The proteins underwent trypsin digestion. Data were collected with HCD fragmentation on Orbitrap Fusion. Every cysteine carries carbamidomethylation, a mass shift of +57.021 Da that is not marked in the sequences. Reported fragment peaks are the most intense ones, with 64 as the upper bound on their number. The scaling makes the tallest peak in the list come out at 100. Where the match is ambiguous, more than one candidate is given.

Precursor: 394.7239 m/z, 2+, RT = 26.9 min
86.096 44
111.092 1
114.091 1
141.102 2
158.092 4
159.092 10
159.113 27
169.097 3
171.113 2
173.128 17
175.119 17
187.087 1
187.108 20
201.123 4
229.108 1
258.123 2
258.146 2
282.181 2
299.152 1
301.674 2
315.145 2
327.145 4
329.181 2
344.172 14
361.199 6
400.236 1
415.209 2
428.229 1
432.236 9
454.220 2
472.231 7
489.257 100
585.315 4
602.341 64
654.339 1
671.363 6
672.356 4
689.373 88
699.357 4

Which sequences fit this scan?
* VSIGAWR [0.99]

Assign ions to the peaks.
ion	m/z
Imm-L/I	86.096
y1-NH3	158.092
Imm-W	159.092
a2	159.113
b2-H2O	169.097
int IG	171.113
int SI-CO	173.128
y1	175.119
b2	187.108
int SI	201.123
int AW	258.123
int SIG	258.146
b3-H2O	282.181
y5^2	301.674
int GAW	315.145
int SIGA	329.181
y2-NH3	344.172
y2	361.199
y3-NH3	415.209
int IGAW	428.229
y3	432.236
y4-NH3	472.231
y4	489.257
y5-NH3	585.315
y5	602.341
y6-H2O	671.363
y6	689.373

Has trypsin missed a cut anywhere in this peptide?
No, none.